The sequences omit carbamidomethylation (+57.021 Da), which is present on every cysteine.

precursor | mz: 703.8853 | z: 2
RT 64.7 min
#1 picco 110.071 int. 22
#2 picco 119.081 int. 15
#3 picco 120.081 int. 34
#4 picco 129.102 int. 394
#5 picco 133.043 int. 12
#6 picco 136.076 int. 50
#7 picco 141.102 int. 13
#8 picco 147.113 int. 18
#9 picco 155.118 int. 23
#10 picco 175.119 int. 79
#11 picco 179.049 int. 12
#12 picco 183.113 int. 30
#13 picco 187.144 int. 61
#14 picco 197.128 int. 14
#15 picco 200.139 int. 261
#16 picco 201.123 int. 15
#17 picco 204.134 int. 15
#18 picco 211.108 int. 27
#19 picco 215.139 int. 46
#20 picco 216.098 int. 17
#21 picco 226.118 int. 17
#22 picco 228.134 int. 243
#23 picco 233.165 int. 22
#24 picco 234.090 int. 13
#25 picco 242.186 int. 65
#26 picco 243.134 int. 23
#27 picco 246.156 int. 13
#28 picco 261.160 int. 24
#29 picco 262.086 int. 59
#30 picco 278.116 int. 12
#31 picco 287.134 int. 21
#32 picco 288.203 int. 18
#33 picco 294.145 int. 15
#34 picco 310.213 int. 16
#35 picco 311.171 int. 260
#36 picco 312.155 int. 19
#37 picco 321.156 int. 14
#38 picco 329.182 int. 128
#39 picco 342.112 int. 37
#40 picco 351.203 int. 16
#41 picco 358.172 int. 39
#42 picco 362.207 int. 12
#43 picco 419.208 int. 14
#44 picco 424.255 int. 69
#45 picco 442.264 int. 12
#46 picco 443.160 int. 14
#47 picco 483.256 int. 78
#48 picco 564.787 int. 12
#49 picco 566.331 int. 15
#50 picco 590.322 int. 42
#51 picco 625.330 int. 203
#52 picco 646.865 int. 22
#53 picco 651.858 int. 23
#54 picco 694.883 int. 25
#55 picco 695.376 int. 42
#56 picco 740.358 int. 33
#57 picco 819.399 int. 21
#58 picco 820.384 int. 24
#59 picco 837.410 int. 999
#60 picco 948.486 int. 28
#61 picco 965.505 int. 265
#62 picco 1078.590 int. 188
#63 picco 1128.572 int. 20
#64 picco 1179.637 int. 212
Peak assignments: 136.08 [imm(Y)], 175.12 [y1], 183.11 [internal-SL-H2O], 187.14 [internal-LT-CO], 197.13 [internal-LT-H2O], 200.14 [a2], 201.12 [internal-SL], 211.11 [b2-NH3], 215.14 [internal-LT], 228.13 [b2], 242.19 [internal-LK], 311.17 [b3-H2O], 312.16 [b3-NH3], 321.16 [y2-NH3], 329.18 [b3], 419.21 [y7(2+)], 424.26 [b4-H2O], 442.26 [b4], 483.26 [y8(2+)], 590.32 [y10(2+)], 625.33 [y5], 646.87 [y11(2+)], 694.88 [parent-H2O(2+)], 695.38 [parent-NH3(2+)], 740.36 [y6], 819.40 [y7-H2O], 820.38 [y7-NH3], 837.41 [y7], 948.49 [y8-NH3], 965.51 [y8], 1078.59 [y9], 1179.64 [y10]
Matches:
* NLTLKPDSSLYR: 99%
Modified residues: none | Calculated mass: 1405.7565 Da | Error: -0.3 ppm | Cleavages seen: 8 of 11 | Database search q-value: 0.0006 | From protein: Regulator of G-protein signaling 9 (RGS9, O46469) | Residues: 91-102 | Taxon: Bos taurus | Order taken from the database: S8-Y11

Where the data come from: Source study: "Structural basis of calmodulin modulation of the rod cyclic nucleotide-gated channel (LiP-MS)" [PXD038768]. Sample organism: Bos taurus. Experimental condition: material: rod outer segment membranes. Enzymatic digestion was performed using trypsin. Tandem mass spectra were obtained on Orbitrap Exploris 480 by means of HCD fragmentation.